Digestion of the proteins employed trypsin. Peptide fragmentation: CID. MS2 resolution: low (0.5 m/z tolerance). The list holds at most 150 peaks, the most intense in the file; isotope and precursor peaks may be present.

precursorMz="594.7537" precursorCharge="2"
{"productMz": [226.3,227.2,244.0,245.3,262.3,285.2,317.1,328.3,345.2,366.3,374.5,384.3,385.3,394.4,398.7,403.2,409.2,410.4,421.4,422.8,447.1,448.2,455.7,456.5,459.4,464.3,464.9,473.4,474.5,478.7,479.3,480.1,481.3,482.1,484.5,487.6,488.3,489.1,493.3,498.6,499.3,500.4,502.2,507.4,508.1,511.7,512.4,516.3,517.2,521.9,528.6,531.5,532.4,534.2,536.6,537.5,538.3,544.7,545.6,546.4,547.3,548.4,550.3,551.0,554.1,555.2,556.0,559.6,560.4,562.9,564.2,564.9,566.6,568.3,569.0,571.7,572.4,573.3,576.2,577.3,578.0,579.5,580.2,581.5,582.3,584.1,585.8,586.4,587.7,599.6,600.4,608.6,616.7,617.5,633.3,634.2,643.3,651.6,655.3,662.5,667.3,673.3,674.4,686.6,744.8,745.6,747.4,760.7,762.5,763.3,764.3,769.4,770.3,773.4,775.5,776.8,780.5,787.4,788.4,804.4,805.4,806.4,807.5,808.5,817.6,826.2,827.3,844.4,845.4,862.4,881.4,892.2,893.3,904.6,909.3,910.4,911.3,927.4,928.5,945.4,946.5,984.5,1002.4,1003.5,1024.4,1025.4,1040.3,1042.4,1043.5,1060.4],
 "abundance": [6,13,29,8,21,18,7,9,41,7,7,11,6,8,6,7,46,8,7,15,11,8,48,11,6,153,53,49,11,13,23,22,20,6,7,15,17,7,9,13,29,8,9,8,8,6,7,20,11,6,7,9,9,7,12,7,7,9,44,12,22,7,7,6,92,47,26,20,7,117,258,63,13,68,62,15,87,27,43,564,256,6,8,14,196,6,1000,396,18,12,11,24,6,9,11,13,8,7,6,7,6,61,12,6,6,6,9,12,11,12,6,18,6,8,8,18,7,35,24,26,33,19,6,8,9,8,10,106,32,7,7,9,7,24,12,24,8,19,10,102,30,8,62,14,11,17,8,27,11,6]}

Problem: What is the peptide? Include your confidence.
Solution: WGTGNTYM[Oxidation]DK
Estimated probability: 0.99

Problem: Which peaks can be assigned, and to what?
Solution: 409.2 y3, 572.4 y4, 673.3 y5, 787.4 y6, 844.4 y7, 945.4 y8, 473.4 y8(2+), 1002.4 y9, 345.2 b3, 516.3 b5, 1042.4 b9, 464.3 y8-H2O(2+), 499.3 b5-NH3, 910.4 b8-NH3, 585.8 p-H2O(2+), 410.4 y3 iso1, 500.4 b5-NH3 iso1, 573.3 y4 iso1, 674.4 y5 iso1, 845.4 y7 iso1, 911.3 b8-NH3 iso1, 946.5 y8 iso1, 1003.5 y9 iso1, 1043.5 b9 iso1

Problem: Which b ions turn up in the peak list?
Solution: b3, b5 and b9.

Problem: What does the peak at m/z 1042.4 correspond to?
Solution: The ion observed at m/z 1042.4 is b9. It represents the first 9 residues (WGTGNTYMD), charge 1+.

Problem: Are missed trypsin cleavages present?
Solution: There are none.

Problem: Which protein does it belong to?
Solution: Collagen alpha-6(VI) chain (CGI_10022004, K1Q9Z2), residues 604 to 613 (shared; other genes: 6).